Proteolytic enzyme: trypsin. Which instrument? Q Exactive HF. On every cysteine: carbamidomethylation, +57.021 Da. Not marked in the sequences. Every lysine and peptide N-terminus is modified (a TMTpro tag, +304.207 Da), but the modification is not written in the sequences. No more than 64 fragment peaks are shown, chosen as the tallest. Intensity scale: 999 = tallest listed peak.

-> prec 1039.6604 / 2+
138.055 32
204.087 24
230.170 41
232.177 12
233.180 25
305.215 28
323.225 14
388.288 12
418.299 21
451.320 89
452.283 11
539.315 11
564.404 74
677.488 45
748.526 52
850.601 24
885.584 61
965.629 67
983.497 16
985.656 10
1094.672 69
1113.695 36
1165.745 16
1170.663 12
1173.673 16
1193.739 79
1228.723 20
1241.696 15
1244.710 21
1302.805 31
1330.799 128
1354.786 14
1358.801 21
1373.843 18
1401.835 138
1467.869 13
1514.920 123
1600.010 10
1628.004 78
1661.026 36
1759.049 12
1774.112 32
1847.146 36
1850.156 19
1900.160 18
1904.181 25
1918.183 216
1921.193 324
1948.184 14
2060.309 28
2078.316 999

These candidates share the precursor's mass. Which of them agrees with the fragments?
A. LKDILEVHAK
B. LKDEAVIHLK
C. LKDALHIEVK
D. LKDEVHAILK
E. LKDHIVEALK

Candidate D.

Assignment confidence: 0.99
Interpreted peaks:
305.215 → cleaved tag
418.299 → b(1)
451.320 → y(1)
564.404 → y(2)
677.488 → y(3)
748.526 → y(4)
850.601 → b(2)
885.584 → y(5)
965.629 → b(3)
1094.672 → b(4)
1113.695 → y(7)
1165.745 → a(5)
1193.739 → b(5)
1228.723 → y(8)
1302.805 → a(6)
1330.799 → b(6)
1373.843 → a(7)
1401.835 → b(7)
1514.920 → b(8)
1600.010 → a(9)
1628.004 → b(9)
1661.026 → y(9)
2078.316 → precursor